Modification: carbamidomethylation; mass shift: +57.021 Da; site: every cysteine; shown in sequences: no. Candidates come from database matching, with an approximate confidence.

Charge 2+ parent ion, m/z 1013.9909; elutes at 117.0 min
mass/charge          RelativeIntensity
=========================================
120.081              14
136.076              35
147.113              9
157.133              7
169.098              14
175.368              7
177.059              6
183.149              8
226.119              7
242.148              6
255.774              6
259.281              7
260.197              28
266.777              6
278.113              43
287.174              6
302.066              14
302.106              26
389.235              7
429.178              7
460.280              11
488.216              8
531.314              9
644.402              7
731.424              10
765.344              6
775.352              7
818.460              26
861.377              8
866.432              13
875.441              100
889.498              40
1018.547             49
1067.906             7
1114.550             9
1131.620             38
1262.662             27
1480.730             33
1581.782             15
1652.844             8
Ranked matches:
1. YNPATW[+31.9898]MLEASSLAAELK [fairly high]
Molecular formula: C90H139N21O30S; Calculated monoisotopic mass: 2025.9717 Da; Precursor error: -2.2 ppm; Matched intensity: 77%; Backbone bonds with an ion: 16 of 17; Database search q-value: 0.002; Observed mass: 2025.967 Da; Order not fixed by the main ion series: Y1-N2
Interpreted peaks: {"147.113": "y1", "260.197": "y2", "389.235": "y3", "460.280": "y4", "531.314": "y5", "644.402": "y6", "731.424": "y7", "818.460": "y8", "889.498": "y9", "1018.547": "y10", "1131.620": "y11", "1262.662": "y12", "1480.730": "y13", "1581.782": "y14", "1652.844": "y15", "875.441": "y16^2+", "278.113": "b2", "866.432": "y16-18^2+", "429.178": "b4-17", "169.098": "int(PA)", "488.216": "int(PATW[+31.9898])", "136.076": "imm(Y)"}

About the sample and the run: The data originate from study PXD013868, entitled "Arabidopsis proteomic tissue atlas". The biological material was derived from Arabidopsis thaliana. The proteins underwent trypsin digestion. These are HCD spectra acquired on Q Exactive HF.